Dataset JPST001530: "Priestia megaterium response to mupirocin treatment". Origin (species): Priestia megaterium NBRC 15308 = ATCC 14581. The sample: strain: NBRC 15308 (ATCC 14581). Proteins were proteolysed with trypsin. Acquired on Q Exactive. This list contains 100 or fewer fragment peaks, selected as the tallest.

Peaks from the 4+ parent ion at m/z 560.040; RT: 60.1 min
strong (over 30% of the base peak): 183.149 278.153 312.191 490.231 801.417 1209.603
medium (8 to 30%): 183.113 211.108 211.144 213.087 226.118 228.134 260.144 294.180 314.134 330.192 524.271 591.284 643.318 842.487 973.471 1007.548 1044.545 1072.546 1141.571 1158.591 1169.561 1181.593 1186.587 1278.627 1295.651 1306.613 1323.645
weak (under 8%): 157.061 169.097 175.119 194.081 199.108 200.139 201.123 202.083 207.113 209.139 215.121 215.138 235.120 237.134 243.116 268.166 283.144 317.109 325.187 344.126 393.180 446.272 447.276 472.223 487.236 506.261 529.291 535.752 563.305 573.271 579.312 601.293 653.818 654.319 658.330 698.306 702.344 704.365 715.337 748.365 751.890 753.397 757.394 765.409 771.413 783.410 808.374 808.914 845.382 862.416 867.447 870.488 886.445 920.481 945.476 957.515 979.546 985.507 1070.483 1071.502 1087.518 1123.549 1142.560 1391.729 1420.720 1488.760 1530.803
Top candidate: LNSDIERFPQVHPITPDMK
Probability correct: 0.99
PTMs: none
Calculated monoisotopic mass: 2236.1310 Da
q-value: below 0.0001
Precursor neutral mass: 2236.131 Da
Labelled peaks: 200.139 is a2 | 211.108 is b2-NH3 | 228.134 is b2 | 260.144 is y2-H2O | 278.153 is y2 | 294.180 is internal PIT-H2O | 312.191 is internal PIT | 314.134 is internal TPD | 317.109 is internal NSD | 325.187 is internal PQV | 344.126 is internal PDM | 393.180 is y3 | 472.223 is y4-H2O | 490.231 is y4 | 524.271 is internal PITPD | 529.291 is internal RFPQ | 573.271 is y5-H2O | 591.284 is y5 | 704.365 is y6 | 783.410 is y13++ | 801.417 is y7 | 1044.545 is a9 | 1072.546 is b9